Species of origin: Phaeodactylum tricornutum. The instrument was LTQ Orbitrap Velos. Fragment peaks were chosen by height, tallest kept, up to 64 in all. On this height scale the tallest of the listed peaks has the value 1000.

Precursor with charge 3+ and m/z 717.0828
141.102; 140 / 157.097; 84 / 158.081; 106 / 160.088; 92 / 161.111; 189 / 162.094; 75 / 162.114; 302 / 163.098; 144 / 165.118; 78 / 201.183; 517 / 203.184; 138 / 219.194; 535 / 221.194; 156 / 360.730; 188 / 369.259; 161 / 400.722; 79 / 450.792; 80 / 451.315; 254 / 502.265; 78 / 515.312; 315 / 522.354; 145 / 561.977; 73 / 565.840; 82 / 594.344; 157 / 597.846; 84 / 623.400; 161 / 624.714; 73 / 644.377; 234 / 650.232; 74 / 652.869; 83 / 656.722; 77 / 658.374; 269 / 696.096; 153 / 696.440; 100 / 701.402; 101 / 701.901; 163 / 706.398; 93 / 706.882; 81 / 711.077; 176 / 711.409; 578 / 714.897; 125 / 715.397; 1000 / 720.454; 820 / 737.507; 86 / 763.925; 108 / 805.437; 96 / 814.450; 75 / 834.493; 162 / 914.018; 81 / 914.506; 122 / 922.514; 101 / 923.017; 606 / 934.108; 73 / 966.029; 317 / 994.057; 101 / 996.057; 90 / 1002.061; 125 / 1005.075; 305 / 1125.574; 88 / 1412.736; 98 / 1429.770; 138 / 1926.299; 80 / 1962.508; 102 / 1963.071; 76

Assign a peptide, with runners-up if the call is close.
[iTRAQ8plex]-K[iTRAQ8plex]YETGQNPTAK[iTRAQ8plex]
Confidence in the match: very strong, 99%
Not ruled out: nothing close

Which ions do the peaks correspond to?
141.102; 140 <n/a> / 157.097; 84 <n/a> / 158.081; 106 <n/a> / 160.088; 92 <n/a> / 161.111; 189 <n/a> / 162.094; 75 <n/a> / 162.114; 302 <n/a> / 163.098; 144 <n/a> / 165.118; 78 <n/a> / 201.183; 517 <n/a> / 203.184; 138 <n/a> / 219.194; 535 <n/a> / 221.194; 156 <n/a> / 360.730; 188 <y4++> / 369.259; 161 <b1++> / 400.722; 79 <n/a> / 450.792; 80 <b2++> / 451.315; 254 <y1> / 502.265; 78 <n/a> / 515.312; 315 <b3++> / 522.354; 145 <y2> / 561.977; 73 <n/a> / 565.840; 82 <b4++> / 594.344; 157 <b5++> / 597.846; 84 <n/a> / 623.400; 161 <y3> / 624.714; 73 <n/a> / 644.377; 234 <n/a> / 650.232; 74 <n/a> / 652.869; 83 <n/a> / 656.722; 77 <n/a> / 658.374; 269 <b6++> / 696.096; 153 <n/a> / 696.440; 100 <n/a> / 701.402; 101 <n/a> / 701.901; 163 <n/a> / 706.398; 93 <b7-H2O++> / 706.882; 81 <n/a> / 711.077; 176 <precursor-H2O+++> / 711.409; 578 <precursor-NH3+++> / 714.897; 125 <n/a> / 715.397; 1000 <b7++> / 720.454; 820 <y4> / 737.507; 86 <b1> / 763.925; 108 <b8++> / 805.437; 96 <b9-H2O++> / 814.450; 75 <b9++> / 834.493; 162 <y5> / 914.018; 81 <n/a> / 914.506; 122 <n/a> / 922.514; 101 <n/a> / 923.017; 606 <n/a> / 934.108; 73 <n/a> / 966.029; 317 <n/a> / 994.057; 101 <n/a> / 996.057; 90 <n/a> / 1002.061; 125 <n/a> / 1005.075; 305 <n/a> / 1125.574; 88 <n/a> / 1412.736; 98 <y10> / 1429.770; 138 <b7> / 1926.299; 80 <n/a> / 1962.508; 102 <n/a> / 1963.071; 76 <n/a>

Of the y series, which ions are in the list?
y1, y2, y3, y4, y5 and y10.